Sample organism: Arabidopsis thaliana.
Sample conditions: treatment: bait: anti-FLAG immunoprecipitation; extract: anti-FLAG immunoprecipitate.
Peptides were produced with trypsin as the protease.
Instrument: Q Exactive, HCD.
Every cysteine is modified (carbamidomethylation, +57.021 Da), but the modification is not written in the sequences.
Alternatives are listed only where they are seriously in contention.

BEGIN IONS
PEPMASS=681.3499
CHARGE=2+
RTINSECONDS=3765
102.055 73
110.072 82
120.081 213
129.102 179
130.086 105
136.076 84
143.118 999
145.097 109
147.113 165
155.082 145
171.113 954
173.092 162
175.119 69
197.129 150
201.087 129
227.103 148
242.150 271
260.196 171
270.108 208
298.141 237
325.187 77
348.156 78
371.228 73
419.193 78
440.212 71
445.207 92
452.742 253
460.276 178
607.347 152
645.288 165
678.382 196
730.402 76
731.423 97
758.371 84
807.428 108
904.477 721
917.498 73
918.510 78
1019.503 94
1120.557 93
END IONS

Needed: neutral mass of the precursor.
Applying (m/z − 1.00728) × 2 yields 1360.685 Da.

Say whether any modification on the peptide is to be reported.
Negative.

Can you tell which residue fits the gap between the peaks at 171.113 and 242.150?
The gap is 71.037, which matches alanine (A), residue mass 71.037.

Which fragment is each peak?
Imm-E = 102.06 | Imm-F = 120.08 | y1-H2O = 129.10 | y1-NH3 = 130.09 | a2 = 143.12 | int. AT-CO = 145.10 | y1 = 147.11 | int. AT-H2O = 155.08 | b2 = 171.11 | int. AT = 173.09 | int. EA = 201.09 | int. PE = 227.10 | b3 = 242.15 | y2 = 260.20 | int. PEA = 298.14 | b4-H2O = 325.19 | int. EAF = 348.16 | y3-H2O = 371.23 | int. EAFA = 419.19 | b5-H2O = 440.21 | int. PEAF = 445.21 | y8^2 = 452.74 | y4 = 460.28 | y5 = 607.35 | int. PEAFAE = 645.29 | y6 = 678.38 | y7 = 807.43 | y8 = 904.48 | y9 = 1019.50 | y10 = 1120.56

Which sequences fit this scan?
GLATDPEAFAELK [99%]

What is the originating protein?
Chlorophyll a-b binding protein 2, chloroplastic (LHCB1.1, P0CJ48), residues 200 to 212; it is shared, with other genes numbering 8.

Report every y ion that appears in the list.
y1, y2, y4, y5, y6, y7, y8, y9 and y10.